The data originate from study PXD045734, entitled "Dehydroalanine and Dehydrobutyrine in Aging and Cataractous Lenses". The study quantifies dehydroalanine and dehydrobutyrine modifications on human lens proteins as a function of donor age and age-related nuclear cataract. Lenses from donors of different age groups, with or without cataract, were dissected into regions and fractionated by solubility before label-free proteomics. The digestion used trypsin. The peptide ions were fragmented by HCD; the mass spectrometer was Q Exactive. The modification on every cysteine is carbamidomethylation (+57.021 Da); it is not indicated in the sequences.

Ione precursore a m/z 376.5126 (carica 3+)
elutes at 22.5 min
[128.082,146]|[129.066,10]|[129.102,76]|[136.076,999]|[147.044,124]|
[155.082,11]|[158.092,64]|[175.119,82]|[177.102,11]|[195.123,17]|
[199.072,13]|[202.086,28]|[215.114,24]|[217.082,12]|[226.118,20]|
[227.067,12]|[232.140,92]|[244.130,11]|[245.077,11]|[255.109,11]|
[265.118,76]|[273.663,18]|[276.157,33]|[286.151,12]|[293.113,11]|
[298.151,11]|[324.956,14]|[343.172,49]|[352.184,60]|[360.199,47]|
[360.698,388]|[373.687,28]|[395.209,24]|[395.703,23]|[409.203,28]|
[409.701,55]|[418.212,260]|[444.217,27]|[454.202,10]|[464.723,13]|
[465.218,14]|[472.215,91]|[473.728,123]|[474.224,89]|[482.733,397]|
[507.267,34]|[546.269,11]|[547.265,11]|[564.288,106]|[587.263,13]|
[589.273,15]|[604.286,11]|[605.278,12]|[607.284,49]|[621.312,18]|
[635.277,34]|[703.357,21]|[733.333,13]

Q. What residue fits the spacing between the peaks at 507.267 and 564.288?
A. It works out to 57.021, which fits glycine (G) (residue mass 57.021).

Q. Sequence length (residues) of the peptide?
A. 9 amino acid residues.

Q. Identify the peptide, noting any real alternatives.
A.
1) YEDRGFQGR 99%

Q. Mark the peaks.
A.
  136.076 imm. Y
  482.733 y(8)++
  360.698 y(6)++
  418.212 y(7)++
  473.728 y(8)-H2O++
  564.288 y(5)
  232.140 y(2)
  474.224 y(8)-NH3++
  175.119 y(1)
  265.118 a(2)
  158.092 y(1)-NH3
  352.184 y(6)-NH3++
  409.701 y(7)-NH3++
  343.172 y(3)-NH3
  360.199 y(3)
  507.267 y(4)
  409.203 y(7)-H2O++
  215.114 y(2)-NH3
  703.357 y(6)-NH3
  217.082 int(ED-CO)
  227.067 int(ED-H2O)
  547.265 y(5)-NH3
  245.077 int(ED)
  293.113 b(2)

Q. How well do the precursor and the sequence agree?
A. Since the calculated m/z is 376.5125, the error works out to +0.4 ppm.

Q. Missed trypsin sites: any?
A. 1, namely after R4.

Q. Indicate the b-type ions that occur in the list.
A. b2.

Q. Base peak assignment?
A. Peak at m/z 136.076, assigned imm. Y: the immonium ion of tyrosine.